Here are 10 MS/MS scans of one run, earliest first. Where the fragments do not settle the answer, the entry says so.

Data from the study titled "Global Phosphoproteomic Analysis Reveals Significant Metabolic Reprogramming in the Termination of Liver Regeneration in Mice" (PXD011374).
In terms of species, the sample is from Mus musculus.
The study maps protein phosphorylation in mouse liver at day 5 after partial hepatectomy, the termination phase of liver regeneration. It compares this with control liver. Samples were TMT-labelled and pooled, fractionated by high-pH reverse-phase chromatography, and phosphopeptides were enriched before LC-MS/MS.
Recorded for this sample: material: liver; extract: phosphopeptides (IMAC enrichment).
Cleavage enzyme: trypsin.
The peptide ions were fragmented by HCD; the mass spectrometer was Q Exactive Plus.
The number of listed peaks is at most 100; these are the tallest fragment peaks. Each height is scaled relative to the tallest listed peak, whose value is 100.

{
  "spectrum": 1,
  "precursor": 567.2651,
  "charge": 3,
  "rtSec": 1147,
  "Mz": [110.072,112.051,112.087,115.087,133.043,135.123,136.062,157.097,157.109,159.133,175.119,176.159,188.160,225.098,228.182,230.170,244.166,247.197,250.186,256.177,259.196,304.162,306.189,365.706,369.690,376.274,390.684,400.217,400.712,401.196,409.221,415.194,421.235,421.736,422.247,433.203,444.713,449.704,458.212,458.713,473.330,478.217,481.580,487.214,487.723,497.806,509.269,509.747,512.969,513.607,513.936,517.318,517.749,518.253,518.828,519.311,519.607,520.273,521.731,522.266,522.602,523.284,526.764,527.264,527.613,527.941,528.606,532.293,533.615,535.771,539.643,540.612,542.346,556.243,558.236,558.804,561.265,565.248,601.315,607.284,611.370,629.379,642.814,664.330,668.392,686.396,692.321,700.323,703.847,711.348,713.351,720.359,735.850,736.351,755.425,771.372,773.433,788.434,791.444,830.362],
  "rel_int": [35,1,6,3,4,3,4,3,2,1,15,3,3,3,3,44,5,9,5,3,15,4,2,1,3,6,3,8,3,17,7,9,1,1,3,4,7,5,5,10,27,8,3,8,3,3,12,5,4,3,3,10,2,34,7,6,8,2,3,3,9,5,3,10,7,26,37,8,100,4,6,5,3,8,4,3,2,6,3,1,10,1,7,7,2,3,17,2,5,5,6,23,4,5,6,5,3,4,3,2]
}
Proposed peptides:
* (+229.16)-SSQC(+57.02)HS(+79.97)GSSPK(+229.16) | about even
* (+229.16)-SSQC(+57.02)HSGSS(+79.97)PK(+229.16) | less likely
* (+229.16)-SSQC(+57.02)HSGS(+79.97)SPK(+229.16) | less likely
The doubt is over which residue is modified.
Source protein: NF-kappa-B-repressing factor (Nkrf, Q8BY02)
Taxon: Mus musculus
Ion assignments under the best match: 110.072 is imm H, 133.043 is imm C(cam), 230.170 is cleaved tag, 376.274 is y1, 415.194 is b5++, 449.704 is b6-H3PO4++, 473.330 is y2, 478.217 is b7-H3PO4++, 521.731 is b8-H3PO4++, 532.293 is b3, 535.771 is y8-H3PO4++, 542.346 is y3-H2O, 561.265 is prec-H2O+++, 565.248 is b9-H3PO4++, 629.379 is y4-H2O, 664.330 is a4, 686.396 is y5-H2O, 692.321 is b4, 773.433 is y6-H3PO4

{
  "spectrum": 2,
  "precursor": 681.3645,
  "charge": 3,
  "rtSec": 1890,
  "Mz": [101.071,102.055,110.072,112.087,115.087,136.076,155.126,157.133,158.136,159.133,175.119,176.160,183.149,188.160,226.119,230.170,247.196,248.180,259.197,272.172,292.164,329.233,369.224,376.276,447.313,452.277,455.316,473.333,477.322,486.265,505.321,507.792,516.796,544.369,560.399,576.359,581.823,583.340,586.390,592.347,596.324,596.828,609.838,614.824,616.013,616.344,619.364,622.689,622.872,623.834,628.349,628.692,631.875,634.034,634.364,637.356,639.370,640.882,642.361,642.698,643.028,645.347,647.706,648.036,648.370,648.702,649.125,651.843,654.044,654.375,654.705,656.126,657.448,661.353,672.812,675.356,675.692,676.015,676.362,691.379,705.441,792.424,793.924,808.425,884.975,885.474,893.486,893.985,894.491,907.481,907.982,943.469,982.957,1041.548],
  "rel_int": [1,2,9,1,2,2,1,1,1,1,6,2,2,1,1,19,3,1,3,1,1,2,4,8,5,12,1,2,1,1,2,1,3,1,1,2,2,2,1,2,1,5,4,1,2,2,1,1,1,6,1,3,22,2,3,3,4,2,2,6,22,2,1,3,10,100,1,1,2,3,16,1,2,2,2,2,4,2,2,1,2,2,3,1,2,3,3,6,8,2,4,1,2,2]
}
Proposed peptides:
* (+229.16)-VTRS(+79.97)QEELREEK(+229.16) | highly likely
* (+229.16)-VT(+79.97)RSQEELREEK(+229.16) | less likely
The doubt is over which residue is modified.
PTMs: a TMT 6/10/11-plex tag on the N-terminus, phosphorylation on S4 and a TMT 6/10/11-plex tag on K12
Chemical formula: C77[13C]8H147N22[15N]2O31P
Precursor error: +5.2 ppm
Explained intensity: 41%
Source protein: Afadin (Afdn, Q9QZQ1)
Taxon: Mus musculus
Ion assignments under the best match: 101.071 is imm Q, 102.055 is imm E, 112.087 is imm R-NH3, 230.170 is cleaved tag, 329.233 is b1, 376.276 is y1, 452.277 is y5++, 505.321 is y2, 507.792 is y6-H2O++, 516.796 is y6++, 586.390 is b3, 616.344 is y3-H2O, 634.364 is y3, 645.347 is y8++, 648.702 is prec-H3PO4+++, 675.356 is prec-H2O+++, 675.692 is prec-NH3+++, 808.425 is y11-H3PO4++, 1041.548 is b7-H3PO4

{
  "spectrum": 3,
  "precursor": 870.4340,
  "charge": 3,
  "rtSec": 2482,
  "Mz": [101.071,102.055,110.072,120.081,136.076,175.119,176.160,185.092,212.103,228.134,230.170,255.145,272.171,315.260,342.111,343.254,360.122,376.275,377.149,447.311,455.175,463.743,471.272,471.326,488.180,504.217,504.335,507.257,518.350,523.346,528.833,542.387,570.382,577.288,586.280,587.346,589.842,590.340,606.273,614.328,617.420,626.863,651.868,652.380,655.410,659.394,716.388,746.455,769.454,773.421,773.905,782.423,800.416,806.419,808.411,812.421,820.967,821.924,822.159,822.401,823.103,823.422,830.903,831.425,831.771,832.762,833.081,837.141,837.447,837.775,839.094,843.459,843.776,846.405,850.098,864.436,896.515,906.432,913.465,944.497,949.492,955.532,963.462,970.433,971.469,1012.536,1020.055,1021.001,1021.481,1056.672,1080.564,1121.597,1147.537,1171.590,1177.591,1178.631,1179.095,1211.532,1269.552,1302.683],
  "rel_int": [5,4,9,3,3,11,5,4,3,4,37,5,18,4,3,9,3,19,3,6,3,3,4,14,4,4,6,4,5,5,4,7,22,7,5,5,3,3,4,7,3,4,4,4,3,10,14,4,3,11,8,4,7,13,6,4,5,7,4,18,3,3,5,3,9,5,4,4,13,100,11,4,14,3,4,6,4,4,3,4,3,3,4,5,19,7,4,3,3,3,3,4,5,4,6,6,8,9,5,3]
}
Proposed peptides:
* (+229.16)-LQVPGGDS(+79.97)DEETK(+229.16)TPSASPR | almost certain
PTMs: a TMT 6/10/11-plex tag on the N-terminus, phosphorylation on S8 and a TMT 6/10/11-plex tag on K13
Chemical formula: C101[13C]8H180N27[15N]2O42P
Precursor error: +0.5 ppm
Explained intensity: 42%
Source protein: Obscurin (Obscn, A2AAJ9)
Taxon: Mus musculus
Ion assignments: 101.071 is imm Q, 102.055 is imm E, 175.119 is y1, 212.103 is int(PGG), 230.170 is cleaved tag, 255.145 is y2-NH3, 272.171 is y2, 315.260 is a1, 343.254 is b1, 542.387 is a3, 570.382 is b3, 587.346 is y9++, 614.328 is y6, 651.868 is y10++, 716.388 is y11++, 773.905 is y12++, 808.411 is y13-H3PO4++, 837.775 is prec-H3PO4+++, 864.436 is prec-H2O+++, 896.515 is b7, 949.492 is b14-H3PO4++, 971.469 is y17-H3PO4++, 1021.001 is y18-H3PO4++, 1080.564 is b9-H3PO4

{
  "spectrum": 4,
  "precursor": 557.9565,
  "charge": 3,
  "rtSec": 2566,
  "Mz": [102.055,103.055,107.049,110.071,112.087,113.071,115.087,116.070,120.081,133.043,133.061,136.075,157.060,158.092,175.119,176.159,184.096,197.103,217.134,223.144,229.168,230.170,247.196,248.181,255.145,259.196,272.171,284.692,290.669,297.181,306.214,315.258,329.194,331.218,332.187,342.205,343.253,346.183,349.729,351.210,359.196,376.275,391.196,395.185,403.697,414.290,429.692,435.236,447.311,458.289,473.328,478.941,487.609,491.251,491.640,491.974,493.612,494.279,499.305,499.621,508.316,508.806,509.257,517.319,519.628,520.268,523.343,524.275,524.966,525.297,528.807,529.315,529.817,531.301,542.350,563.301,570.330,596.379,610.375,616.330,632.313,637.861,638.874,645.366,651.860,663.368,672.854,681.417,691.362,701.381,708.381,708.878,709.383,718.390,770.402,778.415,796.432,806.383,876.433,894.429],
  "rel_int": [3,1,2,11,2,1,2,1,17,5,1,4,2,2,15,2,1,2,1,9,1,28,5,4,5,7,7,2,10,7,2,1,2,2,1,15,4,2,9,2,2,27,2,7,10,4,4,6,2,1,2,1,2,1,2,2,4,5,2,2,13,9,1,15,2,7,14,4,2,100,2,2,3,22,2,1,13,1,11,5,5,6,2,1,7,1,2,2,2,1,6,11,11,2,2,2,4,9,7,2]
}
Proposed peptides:
* (+229.16)-LAAGRPFNT(+79.97)YPR | almost certain
PTMs: a TMT 6/10/11-plex tag on the N-terminus and phosphorylation on T9
Chemical formula: C70[13C]4H116N20[15N]O21P
Precursor error: -1.2 ppm
Explained intensity: 40%
Source protein: Serine/threonine-protein kinase PAK 4 (Pak4, Q8BTW9)
Taxon: Mus musculus
Ion assignments: 112.087 is imm R-NH3, 120.081 is imm F, 136.075 is imm Y, 158.092 is y1-NH3, 175.119 is y1, 230.170 is cleaved tag, 255.145 is y2-NH3, 272.171 is y2, 315.258 is a1, 343.253 is b1, 349.729 is b5++, 414.290 is b2, 435.236 is y3, 525.297 is prec-H3PO4+++, 528.807 is b8++, 542.350 is b4, 570.330 is b9-H3PO4++, 632.313 is y5-H3PO4, 651.860 is b10-H3PO4++, 681.417 is b5-NH3, 876.433 is y7-H3PO4

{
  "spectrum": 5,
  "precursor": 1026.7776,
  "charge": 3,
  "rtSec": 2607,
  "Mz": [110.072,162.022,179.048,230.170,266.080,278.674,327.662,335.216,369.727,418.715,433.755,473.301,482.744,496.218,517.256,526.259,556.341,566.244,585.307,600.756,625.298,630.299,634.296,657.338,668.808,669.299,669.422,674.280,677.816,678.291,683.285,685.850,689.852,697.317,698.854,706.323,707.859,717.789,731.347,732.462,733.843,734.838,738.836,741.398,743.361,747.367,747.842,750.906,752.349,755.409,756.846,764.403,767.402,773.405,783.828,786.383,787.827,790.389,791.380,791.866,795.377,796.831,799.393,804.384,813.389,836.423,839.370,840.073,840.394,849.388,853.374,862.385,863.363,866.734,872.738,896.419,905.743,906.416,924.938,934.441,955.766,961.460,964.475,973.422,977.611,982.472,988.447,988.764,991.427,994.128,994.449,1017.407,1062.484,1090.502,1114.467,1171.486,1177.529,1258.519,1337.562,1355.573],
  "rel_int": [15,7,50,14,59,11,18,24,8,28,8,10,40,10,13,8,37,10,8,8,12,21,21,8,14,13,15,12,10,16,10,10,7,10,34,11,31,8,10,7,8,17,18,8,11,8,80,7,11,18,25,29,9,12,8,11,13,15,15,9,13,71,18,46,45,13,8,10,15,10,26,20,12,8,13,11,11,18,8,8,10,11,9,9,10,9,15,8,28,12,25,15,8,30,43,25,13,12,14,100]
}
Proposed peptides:
* (+229.16)-SRT(+79.97)LS(+79.97)QSSESGTLPSGPPGHTMEVSC(+57.02) | about even
* (+229.16)-S(+79.97)RTLS(+79.97)QSSESGTLPSGPPGHTMEVSC(+57.02) | about even
The doubt is over which residue is modified.
Source protein: Protein NDRG2 (Ndrg2, Q9QYG0)
Taxon: Mus musculus
Ion assignments under the best match: 110.072 is imm H, 179.048 is y1, 230.170 is cleaved tag, 266.080 is y2, 278.674 is b3-H3PO4++, 327.662 is b3++, 335.216 is b4-H3PO4++, 418.715 is b5-H3PO4++, 473.301 is b2, 482.744 is b6-H3PO4++, 526.259 is b7-H3PO4++, 556.341 is b3-H3PO4, 566.244 is b7-H2O++, 634.296 is b9-H3PO4++, 669.422 is b4-H3PO4, 674.280 is b9-H2O++, 677.816 is b10-H3PO4++, 678.291 is y13++, 683.285 is b9++, 706.323 is b11-H3PO4++, 734.838 is y14++, 756.846 is b12-H3PO4++, 767.402 is b4, 796.831 is b12-H2O++, 813.389 is b13-H3PO4++, 836.423 is b5-H3PO4, 853.374 is b13-H2O++, 862.385 is b13++, 964.475 is b6-H3PO4, 982.472 is b17-H3PO4++, 1017.407 is y9, 1114.467 is y10, 1171.486 is y11, 1258.519 is y12, 1337.562 is y13-H2O, 1355.573 is y13

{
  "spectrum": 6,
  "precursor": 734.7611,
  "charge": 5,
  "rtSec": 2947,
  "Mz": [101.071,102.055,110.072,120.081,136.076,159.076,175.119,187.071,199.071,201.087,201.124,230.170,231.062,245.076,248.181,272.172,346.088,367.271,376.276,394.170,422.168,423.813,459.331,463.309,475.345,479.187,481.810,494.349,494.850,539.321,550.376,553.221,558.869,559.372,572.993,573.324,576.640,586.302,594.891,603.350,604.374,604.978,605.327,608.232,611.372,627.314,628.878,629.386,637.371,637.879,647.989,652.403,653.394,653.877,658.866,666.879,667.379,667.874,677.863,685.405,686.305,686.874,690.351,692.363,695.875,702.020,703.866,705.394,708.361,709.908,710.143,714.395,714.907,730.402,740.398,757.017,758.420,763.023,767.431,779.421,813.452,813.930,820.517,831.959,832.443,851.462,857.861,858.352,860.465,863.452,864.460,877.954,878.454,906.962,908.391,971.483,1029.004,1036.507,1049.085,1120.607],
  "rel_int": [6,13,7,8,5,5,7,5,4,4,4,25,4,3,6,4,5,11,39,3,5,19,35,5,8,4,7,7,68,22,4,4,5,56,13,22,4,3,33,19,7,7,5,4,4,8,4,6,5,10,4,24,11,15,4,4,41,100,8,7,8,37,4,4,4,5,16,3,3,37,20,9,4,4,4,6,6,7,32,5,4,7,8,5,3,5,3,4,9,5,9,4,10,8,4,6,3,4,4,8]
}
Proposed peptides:
* (+229.16)-FIDK(+229.16)DQQPS(+79.97)GS(+79.97)EGEDDDAEAALK(+229.16)K(+229.16) | almost certain
PTMs: a TMT 6/10/11-plex tag on the N-terminus, a TMT 6/10/11-plex tag on K4, phosphorylation on S9, phosphorylation on S11, a TMT 6/10/11-plex tag on K23 and a TMT 6/10/11-plex tag on K24
Chemical formula: C140[13C]16H251N33[15N]4O59P2
Precursor error: +0.5 ppm
Explained intensity: 46%
Source protein: THUMP domain-containing protein 1 (Thumpd1, Q99J36)
Taxon: Mus musculus
Ion assignments: 101.071 is imm Q, 102.055 is imm E, 120.081 is imm F, 159.076 is int(EG-CO), 187.071 is int(EG), 201.087 is int(AE), 230.170 is cleaved tag, 231.062 is int(DD), 245.076 is int(ED), 346.088 is int(DDD), 367.271 is y2++, 376.276 is y1, 423.813 is y3++, 459.331 is y4++, 481.810 is b4++, 494.850 is y5++, 539.321 is b5++, 559.372 is y6++, 594.891 is y7++, 603.350 is b6++, 652.403 is y8++, 658.866 is b7-NH3++, 667.379 is b7++, 758.420 is y10-H2O++, 767.431 is y10++, 831.959 is y11++, 851.462 is y12-H2O++, 860.465 is y12++

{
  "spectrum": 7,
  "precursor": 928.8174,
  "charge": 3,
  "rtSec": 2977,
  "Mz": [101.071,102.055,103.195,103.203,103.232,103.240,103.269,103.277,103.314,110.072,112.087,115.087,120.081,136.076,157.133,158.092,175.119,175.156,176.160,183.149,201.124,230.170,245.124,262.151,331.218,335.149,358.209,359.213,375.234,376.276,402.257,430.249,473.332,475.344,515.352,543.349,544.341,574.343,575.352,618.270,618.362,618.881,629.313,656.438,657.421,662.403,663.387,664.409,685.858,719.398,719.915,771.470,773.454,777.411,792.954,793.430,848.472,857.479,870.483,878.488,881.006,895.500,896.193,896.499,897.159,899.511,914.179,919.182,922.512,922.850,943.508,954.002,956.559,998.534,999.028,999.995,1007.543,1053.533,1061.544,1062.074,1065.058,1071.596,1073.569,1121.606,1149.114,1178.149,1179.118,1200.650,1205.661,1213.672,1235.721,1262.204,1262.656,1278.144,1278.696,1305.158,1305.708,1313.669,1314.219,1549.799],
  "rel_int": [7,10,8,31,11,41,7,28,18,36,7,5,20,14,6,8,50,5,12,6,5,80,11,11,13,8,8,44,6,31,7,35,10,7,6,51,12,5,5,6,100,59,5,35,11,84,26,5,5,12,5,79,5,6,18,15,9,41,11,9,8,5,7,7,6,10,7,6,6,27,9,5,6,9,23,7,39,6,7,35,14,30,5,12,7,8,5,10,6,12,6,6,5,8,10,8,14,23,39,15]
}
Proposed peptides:
* (+229.16)-EALIDQGDEFSDK(+229.16)TDSSLLSR | almost certain
PTMs: a TMT 6/10/11-plex tag on the N-terminus and a TMT 6/10/11-plex tag on K13
Chemical formula: C113[13C]8H196N28[15N]2O44
Precursor error: +2.6 ppm
Explained intensity: 28%
Source protein: Cytochrome P450 2C70 (Cyp2c70, Q91W64)
Taxon: Mus musculus
Ion assignments: 101.071 is imm Q, 102.055 is imm E, 112.087 is imm R-NH3, 120.081 is imm F, 158.092 is y1-NH3, 175.119 is y1, 230.170 is cleaved tag, 245.124 is y2-NH3, 262.151 is y2, 331.218 is a1, 358.209 is y3-NH3, 359.213 is b1, 375.234 is y3, 402.257 is a2, 430.249 is b2, 574.343 is int(DK(+229.16)T), 575.352 is y5, 618.362 is y9++, 719.398 is y11++, 777.411 is y7, 899.511 is b6, 954.002 is b13++, 1053.533 is b8-H2O, 1235.721 is y9

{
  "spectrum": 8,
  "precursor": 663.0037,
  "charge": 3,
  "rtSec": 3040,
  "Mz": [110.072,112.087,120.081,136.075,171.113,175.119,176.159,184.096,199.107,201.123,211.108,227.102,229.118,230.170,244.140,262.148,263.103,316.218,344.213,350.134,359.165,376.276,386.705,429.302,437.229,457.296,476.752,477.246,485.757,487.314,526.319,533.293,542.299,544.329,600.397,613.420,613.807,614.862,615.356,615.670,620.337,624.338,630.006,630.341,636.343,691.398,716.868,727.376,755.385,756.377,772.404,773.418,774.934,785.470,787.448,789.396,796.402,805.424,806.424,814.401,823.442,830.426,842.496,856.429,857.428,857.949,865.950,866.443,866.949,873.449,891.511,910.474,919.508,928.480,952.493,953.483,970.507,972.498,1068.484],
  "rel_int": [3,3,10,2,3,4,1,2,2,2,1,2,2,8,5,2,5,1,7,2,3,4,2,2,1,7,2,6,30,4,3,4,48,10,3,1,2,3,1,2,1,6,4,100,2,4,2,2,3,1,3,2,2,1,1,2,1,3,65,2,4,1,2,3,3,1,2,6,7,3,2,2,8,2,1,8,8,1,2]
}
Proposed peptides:
* (+229.16)-NLSFDIPTGSLRDS(+79.97)R | highly likely
PTMs: a TMT 6/10/11-plex tag on the N-terminus and phosphorylation on S14
Chemical formula: C79[13C]4H137N23[15N]O30P
Precursor error: +5.9 ppm
Explained intensity: 76%
Source protein: Vacuolar protein sorting 13D (Vps13d, B1ART2)
Taxon: Mus musculus
Ion assignments: 112.087 is imm R-NH3, 120.081 is imm F, 171.113 is int(PT-CO), 175.119 is y1, 199.107 is int(PT), 201.123 is int(LS), 229.118 is int(DI), 230.170 is cleaved tag, 244.140 is y2-H3PO4, 263.103 is int(FD), 316.218 is a1, 344.213 is b1, 350.134 is int(SFD), 359.165 is y3-H3PO4, 386.705 is y7-H3PO4++, 429.302 is a2, 437.229 is y8-H3PO4++, 457.296 is b2, 485.757 is y9-H3PO4++, 526.319 is b3-H2O, 542.299 is y10-H3PO4++, 544.329 is b3, 630.341 is prec-H3PO4+++, 691.398 is b4, 716.868 is y13-H3PO4++, 772.404 is y7-H3PO4, 789.396 is b5-NH3, 806.424 is b5, 823.442 is b13++, 857.949 is b14-H3PO4++, 873.449 is y8-H3PO4, 891.511 is a6, 919.508 is b6, 970.507 is y9-H3PO4, 1068.484 is y9

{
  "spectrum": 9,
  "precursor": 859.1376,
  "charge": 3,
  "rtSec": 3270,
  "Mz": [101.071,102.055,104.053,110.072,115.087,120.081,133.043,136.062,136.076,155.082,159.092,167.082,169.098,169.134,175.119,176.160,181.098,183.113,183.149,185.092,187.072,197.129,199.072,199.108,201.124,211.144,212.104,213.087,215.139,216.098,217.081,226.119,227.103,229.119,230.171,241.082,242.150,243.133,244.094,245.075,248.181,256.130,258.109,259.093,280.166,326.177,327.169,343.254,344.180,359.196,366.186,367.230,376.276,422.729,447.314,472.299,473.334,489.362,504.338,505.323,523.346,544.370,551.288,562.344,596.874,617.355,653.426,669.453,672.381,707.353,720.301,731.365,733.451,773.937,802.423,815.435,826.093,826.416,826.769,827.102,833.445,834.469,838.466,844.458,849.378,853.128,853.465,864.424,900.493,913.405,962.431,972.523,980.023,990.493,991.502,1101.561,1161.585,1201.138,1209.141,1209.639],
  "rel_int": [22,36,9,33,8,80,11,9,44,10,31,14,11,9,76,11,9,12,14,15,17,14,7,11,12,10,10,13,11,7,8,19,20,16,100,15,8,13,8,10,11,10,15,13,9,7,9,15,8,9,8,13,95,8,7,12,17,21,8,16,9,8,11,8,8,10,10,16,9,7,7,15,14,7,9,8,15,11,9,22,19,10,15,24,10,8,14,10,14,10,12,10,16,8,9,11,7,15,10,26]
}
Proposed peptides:
* (+229.16)-LEAELDEEK(+229.16)NTVELLTDR | highly likely
PTMs: a TMT 6/10/11-plex tag on the N-terminus and a TMT 6/10/11-plex tag on K9
Chemical formula: C105[13C]8H189N25[15N]2O40
Precursor error: +4.5 ppm
Explained intensity: 23%
Source protein: Cingulin (Cgn, P59242)
Taxon: Mus musculus
Ion assignments: 102.055 is imm E, 175.119 is y1, 230.171 is cleaved tag, 343.254 is b1, 472.299 is b2, 617.355 is y5, 672.381 is b4, 773.937 is y11++, 815.435 is b10++, 838.466 is y12++, 853.128 is prec-H2O+++, 853.465 is prec-NH3+++, 900.493 is b6, 980.023 is b13++, 1201.138 is b17++

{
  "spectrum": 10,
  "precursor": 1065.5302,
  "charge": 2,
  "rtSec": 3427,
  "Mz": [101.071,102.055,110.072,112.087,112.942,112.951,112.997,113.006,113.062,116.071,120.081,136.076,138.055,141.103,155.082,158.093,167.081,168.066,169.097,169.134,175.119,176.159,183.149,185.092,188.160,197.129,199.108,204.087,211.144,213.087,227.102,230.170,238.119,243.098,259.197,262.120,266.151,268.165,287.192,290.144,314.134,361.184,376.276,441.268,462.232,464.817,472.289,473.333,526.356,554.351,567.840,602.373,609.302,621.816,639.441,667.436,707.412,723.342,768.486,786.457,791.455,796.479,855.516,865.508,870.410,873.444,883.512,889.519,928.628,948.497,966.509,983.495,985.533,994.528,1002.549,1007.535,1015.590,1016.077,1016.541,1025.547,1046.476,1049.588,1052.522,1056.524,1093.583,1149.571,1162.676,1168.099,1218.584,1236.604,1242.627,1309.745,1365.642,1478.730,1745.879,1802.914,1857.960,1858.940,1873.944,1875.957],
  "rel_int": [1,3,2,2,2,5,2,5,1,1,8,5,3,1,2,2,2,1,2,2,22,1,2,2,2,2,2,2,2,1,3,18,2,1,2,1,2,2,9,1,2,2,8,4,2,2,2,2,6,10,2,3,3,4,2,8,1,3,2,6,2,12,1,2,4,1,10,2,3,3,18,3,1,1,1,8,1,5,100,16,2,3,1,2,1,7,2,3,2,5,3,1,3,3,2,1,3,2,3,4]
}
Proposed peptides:
* (+229.16)-GPGLLESPS(+79.97)IFNFTADR | almost certain
PTMs: a TMT 6/10/11-plex tag on the N-terminus and phosphorylation on S9
Chemical formula: C90[13C]4H146N22[15N]O31P
Precursor error: +2.9 ppm
Explained intensity: 63%
Source protein: La-related protein 4B (Larp4b, Q6A0A2)
Taxon: Mus musculus
Ion assignments: 102.055 is imm E, 112.087 is imm R-NH3, 120.081 is imm F, 155.082 is int(PG), 158.093 is y1-NH3, 167.081 is int(SP-H2O), 175.119 is y1, 185.092 is int(SP), 230.170 is cleaved tag, 259.197 is a1, 262.120 is int(FN), 268.165 is int(PGL), 287.192 is b1, 290.144 is y2, 314.134 is int(ESP), 361.184 is y3, 441.268 is b3, 462.232 is y4, 526.356 is a4, 554.351 is b4, 609.302 is y5, 639.441 is a5, 667.436 is b5, 723.342 is y6, 768.486 is a6, 796.479 is b6, 855.516 is a7, 865.508 is b7-H2O, 870.410 is y7, 873.444 is y16-H3PO4++, 883.512 is b7, 983.495 is y8, 1016.541 is prec-H3PO4++, 1049.588 is b9-H3PO4, 1052.522 is y9-H3PO4, 1056.524 is prec-H2O++, 1149.571 is y10-H3PO4, 1162.676 is b10-H3PO4, 1236.604 is y11-H3PO4, 1242.627 is b10-H2O, 1309.745 is b11-H3PO4, 1365.642 is y12-H3PO4, 1478.730 is y13-H3PO4, 1745.879 is y16-H3PO4, 1857.960 is b16-H3PO4